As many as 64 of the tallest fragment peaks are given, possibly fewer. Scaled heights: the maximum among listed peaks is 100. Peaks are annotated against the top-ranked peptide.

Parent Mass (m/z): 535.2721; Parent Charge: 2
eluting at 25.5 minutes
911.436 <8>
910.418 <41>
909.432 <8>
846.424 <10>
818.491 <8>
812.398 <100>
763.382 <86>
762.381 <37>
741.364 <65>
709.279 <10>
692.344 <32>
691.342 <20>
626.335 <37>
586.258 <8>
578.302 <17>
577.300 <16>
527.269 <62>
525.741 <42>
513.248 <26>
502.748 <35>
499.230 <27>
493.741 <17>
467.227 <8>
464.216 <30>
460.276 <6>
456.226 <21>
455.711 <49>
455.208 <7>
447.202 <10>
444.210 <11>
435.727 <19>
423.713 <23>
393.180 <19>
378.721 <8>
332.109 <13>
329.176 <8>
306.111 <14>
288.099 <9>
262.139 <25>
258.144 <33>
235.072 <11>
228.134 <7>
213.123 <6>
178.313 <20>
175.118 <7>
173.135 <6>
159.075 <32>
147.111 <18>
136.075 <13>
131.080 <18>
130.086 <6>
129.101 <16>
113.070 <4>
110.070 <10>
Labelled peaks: 175.118 y1 +R, 456.226 y3 +H(+15.99)Q, 527.269 y4 +A, 626.335 y5 +V, 741.364 y6 +D, 812.398 y7 +A, 159.075 b2 +TG, 258.144 b3 +V, 329.176 b4 +A, 444.210 b5 +D, 131.080 a2, 228.134 internal GVA, 110.070 imm. H
Top hit: TGVADVAH(+15.99)QR (0.75)
Measured neutral mass: 1068.530 Da

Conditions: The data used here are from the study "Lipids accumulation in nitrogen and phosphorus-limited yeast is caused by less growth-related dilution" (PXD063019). Species in the dataset: Yarrowia lipolytica and Rhodotorula toruloides. Conditions of this sample: strain: IFO0880; material: cells; method: label-free data-dependent acquisition, Orbitrap Fusion Lumos. Digestion: trypsin. Fragmentation by HCD.